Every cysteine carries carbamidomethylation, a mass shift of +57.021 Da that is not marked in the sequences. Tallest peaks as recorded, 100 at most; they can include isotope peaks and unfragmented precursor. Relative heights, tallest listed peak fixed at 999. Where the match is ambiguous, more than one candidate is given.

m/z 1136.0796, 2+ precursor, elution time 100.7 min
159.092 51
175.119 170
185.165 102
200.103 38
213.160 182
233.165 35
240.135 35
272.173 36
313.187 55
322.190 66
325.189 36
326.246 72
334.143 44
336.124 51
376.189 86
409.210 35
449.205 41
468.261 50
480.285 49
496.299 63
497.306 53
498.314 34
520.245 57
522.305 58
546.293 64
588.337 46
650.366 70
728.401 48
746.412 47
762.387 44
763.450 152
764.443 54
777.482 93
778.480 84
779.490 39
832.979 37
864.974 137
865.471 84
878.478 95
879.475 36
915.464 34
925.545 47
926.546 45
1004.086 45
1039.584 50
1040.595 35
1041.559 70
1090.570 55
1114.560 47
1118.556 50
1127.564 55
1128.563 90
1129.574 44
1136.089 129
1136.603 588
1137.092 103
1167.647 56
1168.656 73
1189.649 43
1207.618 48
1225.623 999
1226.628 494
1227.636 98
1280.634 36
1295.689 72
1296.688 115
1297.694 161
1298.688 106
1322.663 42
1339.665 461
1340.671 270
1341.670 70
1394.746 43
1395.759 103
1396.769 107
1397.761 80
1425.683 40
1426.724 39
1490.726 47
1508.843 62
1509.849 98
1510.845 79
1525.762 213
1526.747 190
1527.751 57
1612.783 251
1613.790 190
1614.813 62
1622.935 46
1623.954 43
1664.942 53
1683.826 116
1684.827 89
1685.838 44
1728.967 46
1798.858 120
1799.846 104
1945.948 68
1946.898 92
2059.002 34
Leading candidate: VIIFDASWNPSYDIQSIFR
Assignment confidence: high
Modifications: none | Chemical formula: C107H155N25O30 | Calculated monoisotopic mass: 2270.1372 Da | Precursor error: +3.3 ppm | Cleavages seen: 16 of 18 | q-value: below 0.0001 | Species: Homo sapiens | Neutral mass: 2270.145 Da | Residues the ladder does not order: V1-I2, S16-I17
Labelled peaks: 175.119 (y1), 322.190 (y2), 522.305 (y4), 650.366 (y5), 763.450 (y6), 878.478 (y7), 1041.559 (y8), 1128.563 (y9), 1225.623 (y10), 1339.665 (y11), 1525.762 (y12), 1612.783 (y13), 1683.826 (y14), 1798.858 (y15), 1945.948 (y16), 2059.002 (y17), 213.160 (b2), 326.246 (b3), 588.337 (b5), 746.412 (b7), 1207.618 (y10-H2O), 1322.663 (y11-NH3), 728.401 (b7-H2O), 1490.726 (b13-H2O), 185.165 (a2), 1127.564 (p-NH3^2), 334.143 (int FDA), 376.189 (int IFD), 520.245 (int YDIQ), 159.092 (W immonium), 879.475 (y7 isotope), 1129.574 (y9 isotope), 1226.628 (y10 isotope), 1227.636 (y10 2nd isotope), 1340.671 (y11 isotope), 1341.670 (y11 2nd isotope), 1613.790 (y13 isotope), 1684.827 (y14 isotope), 1685.838 (y14 2nd isotope)

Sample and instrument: The analysed material came from Homo sapiens. Protein digestion was performed with trypsin. Run on Q Exactive HF, fragmented with HCD.